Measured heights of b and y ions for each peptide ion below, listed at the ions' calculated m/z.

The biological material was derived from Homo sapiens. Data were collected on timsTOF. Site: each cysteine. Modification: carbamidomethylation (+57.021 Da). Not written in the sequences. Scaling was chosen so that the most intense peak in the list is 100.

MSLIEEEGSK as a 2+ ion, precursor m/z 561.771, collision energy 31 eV
219.080;25 [b2]
234.145;31 [y2]
291.166;20 [y3]
332.164;61 [b3]
420.209;36 [y4]
445.248;24 [b4]
549.251;20 [y5]
574.291;33 [b5]
678.294;100 [y6]
703.333;25 [b6]
791.378;82 [y7]
904.462;59 [y8]
991.494;67 [y9]

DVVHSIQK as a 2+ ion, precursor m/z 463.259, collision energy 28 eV
215.103;48 [b2]
275.171;27 [y2]
314.171;20 [b3]
388.255;27 [y3]
451.230;29 [b4]
475.287;100 [y4]
538.262;70 [b5]
612.346;58 [y5]
651.346;41 [b6]
711.415;72 [y6]
779.405;15 [b7]

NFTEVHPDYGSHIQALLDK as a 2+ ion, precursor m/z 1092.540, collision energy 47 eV
375.224;100 [y3]
492.209;58 [b4]
728.336;67 [b6]
940.416;86 [b8]
1456.743;45 [y13]

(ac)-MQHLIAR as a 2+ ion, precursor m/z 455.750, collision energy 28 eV
246.156;13 [y2]
302.117;11 [b2]
359.240;25 [y3]
439.176;10 [b3]
472.324;28 [y4]
552.260;9 [b4]
609.383;100 [y5]
665.344;7 [b5]
736.381;4 [b6]
737.442;32 [y6]

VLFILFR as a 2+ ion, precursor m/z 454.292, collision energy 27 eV
322.187;66 [y2]
360.228;33 [b3]
435.271;17 [y3]
548.355;53 [y4]
695.424;100 [y5]
808.508;41 [y6]